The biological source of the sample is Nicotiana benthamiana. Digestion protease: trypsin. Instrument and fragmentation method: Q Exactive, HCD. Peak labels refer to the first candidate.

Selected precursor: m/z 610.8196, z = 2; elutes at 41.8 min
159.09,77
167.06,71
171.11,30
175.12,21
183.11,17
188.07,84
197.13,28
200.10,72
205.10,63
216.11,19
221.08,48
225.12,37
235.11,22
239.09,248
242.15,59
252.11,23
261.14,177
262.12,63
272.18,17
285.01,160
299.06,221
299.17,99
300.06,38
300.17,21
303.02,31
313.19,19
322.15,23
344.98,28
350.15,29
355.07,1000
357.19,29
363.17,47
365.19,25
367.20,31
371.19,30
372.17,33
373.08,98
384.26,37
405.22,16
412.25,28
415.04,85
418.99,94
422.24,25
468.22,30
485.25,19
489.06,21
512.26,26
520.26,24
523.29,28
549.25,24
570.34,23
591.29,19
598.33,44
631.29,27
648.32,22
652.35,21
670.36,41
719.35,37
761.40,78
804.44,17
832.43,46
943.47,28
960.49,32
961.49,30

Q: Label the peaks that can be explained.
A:
261.14 → y2
242.15 → b2
299.17 → b3
412.25 → b4
598.33 → b5
761.40 → b6
832.43 → b7
960.49 → b8
371.19 → y3-H2O
225.12 → b2-NH3
943.47 → b8-NH3
384.26 → a4
570.34 → a5
804.44 → a7
159.09 → immonium W

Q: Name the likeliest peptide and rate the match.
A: IQGIWYAQLE
Posterior probability: 99%
Alternative assignments: none found

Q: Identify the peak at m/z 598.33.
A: m/z 598.33: b5, the first 5 residues (IQGIW), charge 1+.